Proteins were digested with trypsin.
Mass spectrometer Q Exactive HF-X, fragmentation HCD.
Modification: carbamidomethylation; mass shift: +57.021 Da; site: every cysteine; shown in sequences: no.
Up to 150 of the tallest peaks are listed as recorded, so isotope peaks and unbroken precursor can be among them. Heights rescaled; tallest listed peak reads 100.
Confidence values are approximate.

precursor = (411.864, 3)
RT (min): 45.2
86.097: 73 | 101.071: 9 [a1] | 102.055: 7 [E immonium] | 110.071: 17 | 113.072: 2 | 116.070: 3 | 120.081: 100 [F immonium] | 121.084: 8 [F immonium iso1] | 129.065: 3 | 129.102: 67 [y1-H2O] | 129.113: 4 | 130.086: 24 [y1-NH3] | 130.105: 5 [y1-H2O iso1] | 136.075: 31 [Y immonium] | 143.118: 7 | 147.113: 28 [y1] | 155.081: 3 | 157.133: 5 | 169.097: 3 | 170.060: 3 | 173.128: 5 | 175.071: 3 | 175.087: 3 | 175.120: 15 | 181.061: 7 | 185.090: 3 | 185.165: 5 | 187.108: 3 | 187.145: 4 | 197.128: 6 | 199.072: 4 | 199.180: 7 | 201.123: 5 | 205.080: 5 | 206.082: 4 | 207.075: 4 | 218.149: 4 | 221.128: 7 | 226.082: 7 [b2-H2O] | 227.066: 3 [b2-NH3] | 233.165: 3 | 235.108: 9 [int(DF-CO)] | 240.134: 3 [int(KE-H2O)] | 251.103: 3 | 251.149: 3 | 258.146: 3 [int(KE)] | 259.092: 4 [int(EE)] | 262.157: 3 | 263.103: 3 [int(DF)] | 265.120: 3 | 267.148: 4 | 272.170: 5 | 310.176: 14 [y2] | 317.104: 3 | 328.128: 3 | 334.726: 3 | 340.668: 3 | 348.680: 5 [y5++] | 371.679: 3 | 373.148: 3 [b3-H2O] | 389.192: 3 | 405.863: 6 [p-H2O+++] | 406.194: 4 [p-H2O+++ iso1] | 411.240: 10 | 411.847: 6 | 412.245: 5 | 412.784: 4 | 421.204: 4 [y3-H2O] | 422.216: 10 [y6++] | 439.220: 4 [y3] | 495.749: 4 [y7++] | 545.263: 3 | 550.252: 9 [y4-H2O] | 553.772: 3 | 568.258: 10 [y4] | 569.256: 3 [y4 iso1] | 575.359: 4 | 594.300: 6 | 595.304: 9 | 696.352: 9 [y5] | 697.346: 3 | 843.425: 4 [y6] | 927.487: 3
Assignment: QDFFKEEYK 99%
Elemental formula: C58H80N12O18; Monoisotopic mass: 1232.5714 Da; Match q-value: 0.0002; Residues the ladder does not order: Q1-D2